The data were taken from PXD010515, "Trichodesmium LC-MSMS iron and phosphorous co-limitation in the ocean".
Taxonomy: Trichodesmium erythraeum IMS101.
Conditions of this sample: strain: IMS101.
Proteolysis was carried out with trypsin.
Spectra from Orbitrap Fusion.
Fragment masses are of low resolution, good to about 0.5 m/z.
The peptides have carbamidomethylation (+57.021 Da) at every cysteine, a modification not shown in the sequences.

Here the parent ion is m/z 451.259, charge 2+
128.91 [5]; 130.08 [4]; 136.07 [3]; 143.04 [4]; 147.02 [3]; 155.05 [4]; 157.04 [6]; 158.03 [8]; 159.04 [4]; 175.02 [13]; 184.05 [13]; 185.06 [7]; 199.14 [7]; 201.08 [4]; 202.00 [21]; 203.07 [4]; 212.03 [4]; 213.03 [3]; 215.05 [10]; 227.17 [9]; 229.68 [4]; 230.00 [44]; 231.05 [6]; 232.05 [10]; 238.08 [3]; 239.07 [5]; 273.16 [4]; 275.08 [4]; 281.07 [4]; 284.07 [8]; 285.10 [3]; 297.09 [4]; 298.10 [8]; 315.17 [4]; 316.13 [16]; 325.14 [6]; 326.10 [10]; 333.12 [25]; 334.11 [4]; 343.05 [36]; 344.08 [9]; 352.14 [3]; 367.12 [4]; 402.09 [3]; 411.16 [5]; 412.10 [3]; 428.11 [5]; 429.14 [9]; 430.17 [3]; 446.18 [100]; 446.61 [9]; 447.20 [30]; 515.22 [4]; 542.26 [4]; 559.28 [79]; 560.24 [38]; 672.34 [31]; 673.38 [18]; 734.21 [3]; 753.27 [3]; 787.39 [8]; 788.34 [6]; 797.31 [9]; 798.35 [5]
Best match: NDLILTGR, probability 99%
Modified residues: none; Intensity explained: 68%; Bonds covered: 7 of 7; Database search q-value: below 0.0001; Organism: Trichodesmium erythraeum; Precursor neutral mass: 900.503 Da
Marked peaks: 175.02 (y1) | 232.05 (y2) | 333.12 (y3) | 446.18 (y4) | 559.28 (y5) | 672.34 (y6) | 787.39 (y7) | 230.00 (b2) | 343.05 (b3) | 157.04 (y1-H2O) | 158.03 (y1-NH3) | 215.05 (y2-NH3) | 316.13 (y3-NH3) | 429.14 (y4-NH3) | 542.26 (y5-NH3) | 212.03 (b2-H2O) | 325.14 (b3-H2O) | 326.10 (b3-NH3) | 202.00 (a2) | 430.17 (y4-NH3 M+1) | 560.24 (y5 M+1) | 673.38 (y6 M+1)